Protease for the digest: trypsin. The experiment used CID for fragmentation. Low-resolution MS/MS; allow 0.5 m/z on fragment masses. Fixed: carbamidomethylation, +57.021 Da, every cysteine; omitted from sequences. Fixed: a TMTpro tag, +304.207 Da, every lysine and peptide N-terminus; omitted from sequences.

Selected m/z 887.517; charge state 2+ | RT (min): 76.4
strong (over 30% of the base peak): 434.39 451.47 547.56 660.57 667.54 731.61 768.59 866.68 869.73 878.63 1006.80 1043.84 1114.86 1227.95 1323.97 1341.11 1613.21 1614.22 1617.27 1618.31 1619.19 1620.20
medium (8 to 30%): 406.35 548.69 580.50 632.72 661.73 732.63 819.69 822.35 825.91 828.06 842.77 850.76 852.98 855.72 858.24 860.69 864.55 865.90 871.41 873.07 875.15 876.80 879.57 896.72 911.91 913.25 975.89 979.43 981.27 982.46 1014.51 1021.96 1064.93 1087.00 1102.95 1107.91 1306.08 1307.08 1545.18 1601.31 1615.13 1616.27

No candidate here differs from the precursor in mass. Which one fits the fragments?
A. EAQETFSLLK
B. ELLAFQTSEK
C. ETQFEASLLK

B = ELLAFQTSEK. Ion matches (b and y): 5 for A, 17 for B and 4 for C.

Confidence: 99%
Interpreted peaks: a1 = 406.35 | b1 = 434.39 | y1 = 451.47 | b2 = 547.56 | b2 M+1 = 548.69 | y2 = 580.50 | a3 = 632.72 | b3 = 660.57 | b3 M+1 = 661.73 | y3 = 667.54 | b4 = 731.61 | b4 M+1 = 732.63 | y4 = 768.59 | b5-18 = 860.69 | precursor-18^2 = 878.63 | y5 = 896.72 | b6 = 1006.80 | y6 = 1043.84 | b7 = 1107.91 | y7 = 1114.86 | y8 = 1227.95 | b9 = 1323.97 | y9 = 1341.11